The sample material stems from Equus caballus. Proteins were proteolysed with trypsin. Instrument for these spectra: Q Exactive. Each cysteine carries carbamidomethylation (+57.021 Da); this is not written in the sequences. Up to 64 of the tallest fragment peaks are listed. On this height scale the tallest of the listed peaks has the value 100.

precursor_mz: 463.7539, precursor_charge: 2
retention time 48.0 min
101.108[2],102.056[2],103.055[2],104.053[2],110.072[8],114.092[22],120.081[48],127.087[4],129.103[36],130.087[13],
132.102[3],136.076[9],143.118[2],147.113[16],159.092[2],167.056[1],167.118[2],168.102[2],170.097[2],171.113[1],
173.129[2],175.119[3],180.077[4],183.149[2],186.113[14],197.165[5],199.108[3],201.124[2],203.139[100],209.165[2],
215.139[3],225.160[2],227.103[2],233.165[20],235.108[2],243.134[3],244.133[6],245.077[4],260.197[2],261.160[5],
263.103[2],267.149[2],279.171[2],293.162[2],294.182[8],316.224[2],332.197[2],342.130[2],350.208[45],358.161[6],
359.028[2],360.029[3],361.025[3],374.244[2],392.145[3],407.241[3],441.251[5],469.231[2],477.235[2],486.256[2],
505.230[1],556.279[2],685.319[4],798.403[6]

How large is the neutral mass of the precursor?
Mass (neutral) 925.493 Da, computed as (m/z − 1.00728) × 2.

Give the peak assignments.
* 147.113 = y1
* 294.182 = y2
* 441.251 = y3
* 556.279 = y4
* 685.319 = y5
* 798.403 = y6
* 486.256 = b4
* 129.103 = y1-H2O
* 130.087 = y1-NH3
* 225.160 = b2-NH3
* 469.231 = b4-NH3
* 101.108 = a1
* 358.161 = int(LED)
* 392.145 = int(EDF)
* 505.230 = int(LEDF)
* 102.056 = immonium E
* 120.081 = immonium F

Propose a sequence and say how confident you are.
KLEDFFK (prob. 99%)

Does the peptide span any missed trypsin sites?
Missed cleavages: 1; C-terminal to K1.

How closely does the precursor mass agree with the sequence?
The computed m/z is 463.7527; the error is therefore +2.5 ppm.

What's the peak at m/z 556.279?
That peak, m/z 556.279, is y4: the last 4 residues (DFFK), charge 1+.

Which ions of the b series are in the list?
b4.